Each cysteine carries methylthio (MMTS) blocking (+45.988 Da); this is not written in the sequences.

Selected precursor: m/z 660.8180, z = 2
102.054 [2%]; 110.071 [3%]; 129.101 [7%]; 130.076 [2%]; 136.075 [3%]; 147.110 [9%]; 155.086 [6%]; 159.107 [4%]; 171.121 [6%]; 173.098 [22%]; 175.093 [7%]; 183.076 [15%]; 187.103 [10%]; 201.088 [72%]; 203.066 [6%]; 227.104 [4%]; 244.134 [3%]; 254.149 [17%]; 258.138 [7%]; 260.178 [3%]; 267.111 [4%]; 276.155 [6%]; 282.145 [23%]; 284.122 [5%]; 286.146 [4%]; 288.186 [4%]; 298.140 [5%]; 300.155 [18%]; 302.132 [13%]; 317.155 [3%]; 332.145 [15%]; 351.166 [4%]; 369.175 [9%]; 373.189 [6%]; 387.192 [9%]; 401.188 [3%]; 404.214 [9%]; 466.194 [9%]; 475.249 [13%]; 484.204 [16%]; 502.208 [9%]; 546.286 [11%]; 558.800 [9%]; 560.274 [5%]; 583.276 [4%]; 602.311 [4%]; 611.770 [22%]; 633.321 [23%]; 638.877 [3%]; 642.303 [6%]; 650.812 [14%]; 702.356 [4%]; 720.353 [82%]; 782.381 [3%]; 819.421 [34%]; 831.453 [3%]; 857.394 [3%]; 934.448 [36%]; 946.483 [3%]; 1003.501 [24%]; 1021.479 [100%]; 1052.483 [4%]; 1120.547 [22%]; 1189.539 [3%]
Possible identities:
- EAVSDVSSAAQEK (prob. 0.99)
Modifications: none
Molecular formula: C53H89N15O24
Monoisotopic mass: 1319.6205 Da
Explained intensity: 65%
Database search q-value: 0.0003
Observed mass: 1319.621 Da
Residues whose order the peaks leave open: E1-A2
Marked peaks:
- y1 +K, 147.110
- y2 +E, 276.155
- y3 +Q, 404.214
- y4 +A, 475.249
- y5 +A, 546.286
- y6 +S, 633.321
- y7 +S, 720.353
- y8 +V, 819.421
- y9 +D, 934.448
- y10 +S, 1021.479
- y11 +V, 1120.547
- b2 +EA, 201.088
- b3 +V, 300.155
- b4 +S, 387.192
- b5 +D, 502.208
- y1-H2O, 129.101
- b2-H2O, 183.076
- b3-H2O, 282.145
- b4-H2O, 369.175
- b5-H2O, 484.204
- b6-H2O, 583.276
- a1, 102.054
- int. SD, 203.066

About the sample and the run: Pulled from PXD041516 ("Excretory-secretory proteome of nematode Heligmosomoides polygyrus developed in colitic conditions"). The material is from Heligmosomoides polygyrus bakeri. Sample details: material: excretory-secretory products; time: L4 stage (6 days post infection). Digested with trypsin. The experiment used LTQ Orbitrap Elite as its mass spectrometer.